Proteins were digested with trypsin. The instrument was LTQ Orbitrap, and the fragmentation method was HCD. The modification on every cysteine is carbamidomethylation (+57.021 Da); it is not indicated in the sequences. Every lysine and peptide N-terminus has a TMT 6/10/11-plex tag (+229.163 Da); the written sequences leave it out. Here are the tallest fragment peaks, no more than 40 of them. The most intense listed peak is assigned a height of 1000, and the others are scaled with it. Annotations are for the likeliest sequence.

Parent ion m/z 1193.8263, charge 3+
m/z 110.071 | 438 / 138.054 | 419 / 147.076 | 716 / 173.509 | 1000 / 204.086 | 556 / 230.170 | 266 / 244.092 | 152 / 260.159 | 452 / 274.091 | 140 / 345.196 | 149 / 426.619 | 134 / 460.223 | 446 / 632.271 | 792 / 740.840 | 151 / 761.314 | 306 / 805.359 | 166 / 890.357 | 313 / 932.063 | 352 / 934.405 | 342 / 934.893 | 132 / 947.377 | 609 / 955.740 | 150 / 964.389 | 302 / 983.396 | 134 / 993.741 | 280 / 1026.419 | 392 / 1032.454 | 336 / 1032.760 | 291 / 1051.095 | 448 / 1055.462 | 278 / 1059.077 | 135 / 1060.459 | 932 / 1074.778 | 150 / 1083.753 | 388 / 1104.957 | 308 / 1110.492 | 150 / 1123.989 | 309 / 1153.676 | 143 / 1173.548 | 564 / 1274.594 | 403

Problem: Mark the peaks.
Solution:
| m/z | ion |
|---|---|
| 147.076 | y1 +Q |
| 260.159 | y2 +L |
| 345.196 | b1 +D |
| 460.223 | b2 +D |
| 632.271 | b4 +GD |
| 761.314 | b5 +E |
| 890.357 | b6 +E |
| 947.377 | b7 +G |
| 1060.459 | b8 +L |
| 1173.548 | b9 +L |
| 1274.594 | b10 +T |
| 983.396 | b15^2 |
| 740.840 | b12-H3PO4^2 |
| 805.359 | b13-H3PO4^2 |
| 934.405 | b15-H3PO4^2 |
| 1055.462 | b17-H3PO4^2 |
| 1123.989 | b18-H3PO4^2 |
| 244.092 | int QD |
| 110.071 | immonium H |
| 230.170 | intact tag |

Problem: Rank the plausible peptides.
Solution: DDGDEEGLLTHS(ph)EEELEHSQDTDADDGALQ (0.98)

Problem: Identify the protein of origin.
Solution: RNA-binding protein Raly (RALY, Q9UKM9), residues 277 to 306.

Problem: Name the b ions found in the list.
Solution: b1, b2, b4, b5, b6, b7, b8, b9, b10 and b15.

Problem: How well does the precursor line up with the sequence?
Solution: We calculate m/z 1193.8250, so the error is +1.1 ppm.

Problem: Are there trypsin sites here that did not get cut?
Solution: None present.